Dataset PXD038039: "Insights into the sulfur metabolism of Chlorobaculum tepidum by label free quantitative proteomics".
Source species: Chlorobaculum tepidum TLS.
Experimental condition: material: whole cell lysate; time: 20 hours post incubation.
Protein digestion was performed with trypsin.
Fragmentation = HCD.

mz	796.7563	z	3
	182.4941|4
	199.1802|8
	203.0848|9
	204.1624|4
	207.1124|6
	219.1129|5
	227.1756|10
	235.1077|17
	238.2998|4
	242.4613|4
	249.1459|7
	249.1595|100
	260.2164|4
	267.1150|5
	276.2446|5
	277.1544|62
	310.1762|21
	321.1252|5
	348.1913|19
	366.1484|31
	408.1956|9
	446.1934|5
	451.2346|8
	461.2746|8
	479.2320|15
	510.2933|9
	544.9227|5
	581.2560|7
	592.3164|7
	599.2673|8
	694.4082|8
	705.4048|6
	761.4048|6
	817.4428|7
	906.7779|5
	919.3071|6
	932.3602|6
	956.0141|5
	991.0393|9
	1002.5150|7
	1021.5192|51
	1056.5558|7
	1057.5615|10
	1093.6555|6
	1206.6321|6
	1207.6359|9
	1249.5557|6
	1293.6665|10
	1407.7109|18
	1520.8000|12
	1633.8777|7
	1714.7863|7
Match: LYMAYILLNSGKPDDALSIYK
Conf.: 99%
Other contenders: none
Calculated monoisotopic mass: 2387.2447 Da; Precursor mass error: +1.0 ppm; Protein match: Uncharacterized protein (CT1812, Q8KBH5); Location: 123-143; Taxon: Chlorobaculum tepidum; Order taken from the database: L1-Y2, Y5-I6, G11-K12, P13-D15, A16-L17, S18-I19, Y20-K21
Peaks accounted for:
m/z 199.1802: internal IL-28
m/z 203.0848: internal MA
m/z 207.1124: internal AY-28
m/z 227.1756: internal IL
m/z 235.1077: internal AY
m/z 249.1595: a2
m/z 277.1544: b2
m/z 310.1762: y2
m/z 348.1913: internal AYI
m/z 366.1484: internal YMA
m/z 408.1956: b3
m/z 451.2346: a4
m/z 461.2746: internal AYIL
m/z 479.2320: b4
m/z 510.2933: y4
m/z 599.2673: internal PDDALS
m/z 694.4082: y6
m/z 817.4428: y15^2
m/z 991.0393: y18^2
m/z 1021.5192: y9
m/z 1056.5558: y19^2
m/z 1206.6321: y11
m/z 1207.6359: y11 M+1
m/z 1293.6665: y12
m/z 1407.7109: y13
m/z 1520.8000: y14
m/z 1633.8777: y15